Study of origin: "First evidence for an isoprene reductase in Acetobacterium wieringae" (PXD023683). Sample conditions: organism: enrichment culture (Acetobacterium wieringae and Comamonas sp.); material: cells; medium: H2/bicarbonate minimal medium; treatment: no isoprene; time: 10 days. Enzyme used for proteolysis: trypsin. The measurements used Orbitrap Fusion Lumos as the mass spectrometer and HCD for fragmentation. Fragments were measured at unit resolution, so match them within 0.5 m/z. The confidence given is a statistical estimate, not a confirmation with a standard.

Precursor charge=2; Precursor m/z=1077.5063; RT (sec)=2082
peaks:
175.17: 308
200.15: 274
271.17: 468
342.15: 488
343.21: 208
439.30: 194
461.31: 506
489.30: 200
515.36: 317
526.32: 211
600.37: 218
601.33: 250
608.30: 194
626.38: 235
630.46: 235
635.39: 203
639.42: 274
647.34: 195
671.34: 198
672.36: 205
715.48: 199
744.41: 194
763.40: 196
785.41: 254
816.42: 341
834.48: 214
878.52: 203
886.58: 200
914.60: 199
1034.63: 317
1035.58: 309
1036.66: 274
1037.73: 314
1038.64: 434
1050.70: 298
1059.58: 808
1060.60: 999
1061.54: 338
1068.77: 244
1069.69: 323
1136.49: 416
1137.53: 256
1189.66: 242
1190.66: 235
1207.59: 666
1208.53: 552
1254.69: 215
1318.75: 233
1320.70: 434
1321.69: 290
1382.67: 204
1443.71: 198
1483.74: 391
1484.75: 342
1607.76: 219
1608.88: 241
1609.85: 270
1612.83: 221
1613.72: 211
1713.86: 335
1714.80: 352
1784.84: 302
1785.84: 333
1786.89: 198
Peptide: AQAVATEYIATTNIMDGNDR (99%)
Modifications: none; Formula: C89H144N26O34S; Monoisotopic mass: 2153.0059 Da; Intensity explained: 41%; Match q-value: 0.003; Order not shown by the fragments: A1-Q2, T11-D16, G17-D19
Matched peaks: 175.17 [y1], 200.15 [b2], 271.17 [b3], 461.31 [y4], 671.34 [b7], 816.42 [b8-H2O], 834.48 [b8], 1068.77 [prec-H2O(2+)], 1136.49 [y10], 1137.53 [y10 iso1], 1189.66 [y11-H2O], 1207.59 [y11], 1208.53 [y11 iso1], 1320.70 [y12], 1321.69 [y12 iso1], 1483.74 [y13], 1484.75 [y13 iso1], 1612.83 [y14], 1613.72 [y14 iso1], 1713.86 [y15], 1714.80 [y15 iso1], 1784.84 [y16], 1785.84 [y16 iso1]